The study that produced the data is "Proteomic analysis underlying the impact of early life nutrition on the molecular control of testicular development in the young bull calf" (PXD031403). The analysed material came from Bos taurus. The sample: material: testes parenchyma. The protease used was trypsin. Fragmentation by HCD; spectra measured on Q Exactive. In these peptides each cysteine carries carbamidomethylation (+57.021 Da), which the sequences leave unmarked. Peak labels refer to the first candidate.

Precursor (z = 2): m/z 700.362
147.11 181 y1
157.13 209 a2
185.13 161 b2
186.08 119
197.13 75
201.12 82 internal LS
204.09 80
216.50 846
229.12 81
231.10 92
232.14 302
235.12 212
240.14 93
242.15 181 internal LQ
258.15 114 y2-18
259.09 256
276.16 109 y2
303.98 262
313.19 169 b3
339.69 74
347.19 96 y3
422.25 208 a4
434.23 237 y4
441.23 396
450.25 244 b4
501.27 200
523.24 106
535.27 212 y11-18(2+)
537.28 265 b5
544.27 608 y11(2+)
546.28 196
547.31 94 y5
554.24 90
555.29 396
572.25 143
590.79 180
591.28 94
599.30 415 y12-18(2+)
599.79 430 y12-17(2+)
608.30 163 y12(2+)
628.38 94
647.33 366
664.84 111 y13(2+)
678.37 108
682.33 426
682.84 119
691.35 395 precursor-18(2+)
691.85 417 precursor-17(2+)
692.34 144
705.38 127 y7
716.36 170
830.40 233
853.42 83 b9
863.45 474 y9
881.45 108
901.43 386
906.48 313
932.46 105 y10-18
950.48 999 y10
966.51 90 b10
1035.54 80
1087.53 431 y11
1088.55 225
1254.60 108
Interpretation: ALQHSGTSALSAEK (prob. 99%)
Modified residues: none
Monoisotopic mass: 1398.7103 Da
Share of listed intensity explained: 51%
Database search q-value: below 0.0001
Source protein: Angiotensin-converting enzyme 2 (ACE2, Q58DD0)
Protein positions: 99-112
Species: Bos taurus
Precursor neutral mass: 1398.709 Da
Order taken from the database: G6-T7, S8-A9